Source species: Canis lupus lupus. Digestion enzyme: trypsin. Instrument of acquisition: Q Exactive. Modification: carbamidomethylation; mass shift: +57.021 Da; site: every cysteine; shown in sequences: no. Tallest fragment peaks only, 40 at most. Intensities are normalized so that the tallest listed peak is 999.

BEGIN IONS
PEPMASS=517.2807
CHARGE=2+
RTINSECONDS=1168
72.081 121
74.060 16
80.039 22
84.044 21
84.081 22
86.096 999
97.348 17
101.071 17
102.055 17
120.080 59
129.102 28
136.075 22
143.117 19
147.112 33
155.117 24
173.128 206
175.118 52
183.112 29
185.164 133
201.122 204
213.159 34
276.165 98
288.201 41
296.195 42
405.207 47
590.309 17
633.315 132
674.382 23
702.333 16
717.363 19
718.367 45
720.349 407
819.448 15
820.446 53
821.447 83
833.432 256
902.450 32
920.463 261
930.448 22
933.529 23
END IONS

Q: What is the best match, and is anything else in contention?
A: LSLSDIETR (99%)

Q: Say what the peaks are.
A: y1 = 175.12, y2 = 276.17, y3 = 405.21, y5 = 633.32, y6 = 720.35, y7 = 833.43, y8 = 920.46, b2 = 201.12, y6-18 = 702.33, y8-18 = 902.45, b2-18 = 183.11, b3-18 = 296.20, a2 = 173.13, Imm-T = 74.06, Imm-E-18 = 84.04, Imm-L/I = 86.10, Imm-E = 102.06

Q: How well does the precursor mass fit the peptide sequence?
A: The theoretical value, m/z 517.2798, yields a relative error of +1.7 ppm.